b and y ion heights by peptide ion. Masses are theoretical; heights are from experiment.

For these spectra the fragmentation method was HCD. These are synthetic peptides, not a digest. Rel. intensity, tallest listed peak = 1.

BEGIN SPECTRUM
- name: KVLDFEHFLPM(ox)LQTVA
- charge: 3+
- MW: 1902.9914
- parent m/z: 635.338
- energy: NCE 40
# mz	Relative	ion
565.306	1.00	b9^2+
508.764	0.48	b8^2+
687.350	0.38	b11^2+
1129.604	0.37	b9
435.229	0.32	b7^2+
189.123	0.26	y2
613.832	0.24	b10^2+
869.452	0.17	b7
1016.520	0.16	b8
732.393	0.12	b6
228.171	0.09	b2
456.282	0.09	b4
341.255	0.05	b3
603.350	0.03	b5
290.171	0.02	y3
678.349	0.02	y6
743.892	0.02	b12^2+
END SPECTRUM

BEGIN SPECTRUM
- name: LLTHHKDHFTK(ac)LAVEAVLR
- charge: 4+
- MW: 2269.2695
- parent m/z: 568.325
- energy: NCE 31
# mz	Relative	ion
587.351	1.00	y5
792.936	0.70	b13^2+
757.417	0.57	b12^2+
700.875	0.56	b11^2+
458.309	0.52	y4
686.420	0.49	y6
467.586	0.25	b11^3+
175.119	0.17	y1
288.203	0.17	y2
387.271	0.17	y3
505.281	0.12	b12^3+
842.470	0.11	b14^2+
615.823	0.09	b10^2+
227.175	0.07	b2
528.960	0.04	b13^3+
565.299	0.03	b9^2+
343.713	0.02	y6^2+
514.288	0.02	y13^3+
561.982	0.02	b14^3+
END SPECTRUM

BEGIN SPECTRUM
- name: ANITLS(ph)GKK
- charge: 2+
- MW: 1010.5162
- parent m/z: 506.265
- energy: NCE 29
# mz	Relative	ion
186.087	1.00	b2
713.359	0.45	y6
826.443	0.23	y7
299.171	0.15	b3
147.113	0.09	y1
400.219	0.08	b4
499.228	0.08	y4
332.229	0.07	y3
612.312	0.07	y5
413.725	0.05	y7^2+
470.747	0.05	y8^2+
275.208	0.01	y2
940.486	0.01	y8
END SPECTRUM

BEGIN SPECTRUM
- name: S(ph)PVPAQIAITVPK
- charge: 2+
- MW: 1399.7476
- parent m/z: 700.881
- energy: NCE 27
# mz	Relative	ion
1037.635	1.00	y10
364.127	0.61	b3
519.321	0.37	y10^2+
244.166	0.17	y2
568.856	0.08	y11^2+
265.058	0.05	b2
741.487	0.05	y7
444.282	0.04	y4
628.403	0.04	y6
869.545	0.03	y8
940.583	0.03	y9
557.366	0.02	y5
1136.704	0.02	y11
343.234	0.01	y3
773.359	0.01	b7
1157.597	0.01	b11
END SPECTRUM

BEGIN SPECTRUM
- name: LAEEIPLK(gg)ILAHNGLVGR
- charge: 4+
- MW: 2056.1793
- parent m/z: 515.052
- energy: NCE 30
# mz	Relative	ion
751.452	1.00	y13^2+
501.304	0.80	y13^3+
646.383	0.25	y11^2+
525.314	0.23	y10^2+
185.128	0.20	b2
443.214	0.17	b4
615.357	0.14	y6
468.772	0.13	y9^2+
376.712	0.12	y7^2+
412.230	0.11	y8^2+
702.925	0.10	y12^2+
556.298	0.08	b5
807.994	0.08	y14^2+
823.453	0.08	y8
538.998	0.07	y14^3+
331.209	0.06	y3
936.537	0.06	y9
314.171	0.05	b3
872.515	0.05	y15^2+
232.140	0.04	y2
444.293	0.04	y4
431.258	0.03	y11^3+
648.706	0.03	y17^3+
653.350	0.03	b6
1049.621	0.03	y10
175.119	0.02	y1
625.027	0.02	y16^3+
617.874	0.01	b10^2+
766.435	0.01	b7
END SPECTRUM

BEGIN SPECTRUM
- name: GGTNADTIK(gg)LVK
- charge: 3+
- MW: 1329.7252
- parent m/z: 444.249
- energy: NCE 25
# mz	Relative	ion
601.403	1.00	y4
147.113	0.49	y1
246.181	0.28	y2
359.265	0.28	y3
608.848	0.26	y10^2+
115.050	0.19	b2
930.562	0.19	y7
216.098	0.16	b3
501.303	0.13	y8^2+
714.487	0.13	y5
408.271	0.12	y6^2+
815.535	0.12	y6
301.205	0.11	y4^2+
558.325	0.11	y9^2+
357.747	0.09	y5^2+
637.359	0.09	y11^2+
1001.599	0.07	y8
617.253	0.06	b7
401.178	0.05	b5
END SPECTRUM

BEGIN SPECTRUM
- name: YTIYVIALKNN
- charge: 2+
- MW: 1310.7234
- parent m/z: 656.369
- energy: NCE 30
# mz	Relative	ion
247.104	1.00	y2
672.404	0.99	y6
265.118	0.85	b2
375.199	0.78	y3
934.536	0.75	y8
488.283	0.70	y4
559.320	0.66	y5
771.472	0.62	y7
1047.620	0.27	y9
END SPECTRUM

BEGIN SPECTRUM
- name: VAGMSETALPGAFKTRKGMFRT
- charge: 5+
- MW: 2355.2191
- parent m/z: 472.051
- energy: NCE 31
# mz	Relative	ion
499.610	1.00	y13^3+
748.911	0.57	y13^2+
700.385	0.22	y12^2+
537.305	0.12	y14^3+
228.134	0.10	b3
171.113	0.07	b2
636.356	0.06	y10^2+
671.874	0.06	y11^2+
467.259	0.05	y12^3+
805.453	0.05	y14^2+
498.774	0.04	y8^2+
562.821	0.04	y9^2+
120.066	0.03	y1
359.175	0.02	b4
446.207	0.02	b5
448.250	0.02	y7^2+
560.984	0.02	y15^3+
424.573	0.01	y10^3+
575.249	0.01	b6
594.666	0.01	y16^3+
840.972	0.01	y15^2+
END SPECTRUM

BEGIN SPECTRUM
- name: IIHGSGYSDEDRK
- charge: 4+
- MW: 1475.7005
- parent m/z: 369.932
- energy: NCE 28
# mz	Relative	ion
417.518	1.00	y11^3+
557.244	0.52	y10^2+
455.213	0.42	y12^3+
375.175	0.41	y6^2+
547.283	0.34	y4
749.342	0.33	y6
662.310	0.29	y5
418.241	0.24	y3
152.111	0.23	y2^2+
303.214	0.19	y2
625.773	0.19	y11^2+
485.217	0.15	y8^2+
274.145	0.14	y4^2+
331.659	0.14	y5^2+
456.707	0.10	y7^2+
528.733	0.09	y9^2+
565.309	0.08	b6
209.624	0.06	y3^2+
364.234	0.06	b3
147.113	0.03	y1
182.621	0.03	b3^2+
728.373	0.03	b7
969.427	0.03	y8
421.256	0.02	b4
912.406	0.02	y7
444.206	0.01	b12^3+
508.288	0.01	b5
END SPECTRUM